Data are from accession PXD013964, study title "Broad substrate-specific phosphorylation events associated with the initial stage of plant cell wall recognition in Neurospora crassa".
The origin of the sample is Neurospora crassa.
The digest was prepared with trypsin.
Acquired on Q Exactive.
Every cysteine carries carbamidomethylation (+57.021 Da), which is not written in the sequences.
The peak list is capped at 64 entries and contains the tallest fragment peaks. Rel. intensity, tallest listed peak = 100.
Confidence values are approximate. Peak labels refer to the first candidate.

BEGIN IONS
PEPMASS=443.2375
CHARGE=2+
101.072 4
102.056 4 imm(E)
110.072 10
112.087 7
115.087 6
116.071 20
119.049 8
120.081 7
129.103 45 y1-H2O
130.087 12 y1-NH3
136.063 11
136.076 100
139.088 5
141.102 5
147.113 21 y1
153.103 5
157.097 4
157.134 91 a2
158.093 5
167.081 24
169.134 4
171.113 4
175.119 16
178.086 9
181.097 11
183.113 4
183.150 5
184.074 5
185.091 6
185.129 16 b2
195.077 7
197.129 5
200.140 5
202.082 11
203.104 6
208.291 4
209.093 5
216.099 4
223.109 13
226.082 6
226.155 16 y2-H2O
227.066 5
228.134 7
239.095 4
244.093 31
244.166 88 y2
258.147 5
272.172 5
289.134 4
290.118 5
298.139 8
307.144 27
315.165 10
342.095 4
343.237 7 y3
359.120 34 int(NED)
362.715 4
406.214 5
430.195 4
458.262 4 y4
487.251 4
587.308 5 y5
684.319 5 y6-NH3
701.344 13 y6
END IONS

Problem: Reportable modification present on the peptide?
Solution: No, none to report.

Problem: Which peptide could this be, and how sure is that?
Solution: ALNEDVPK (99%)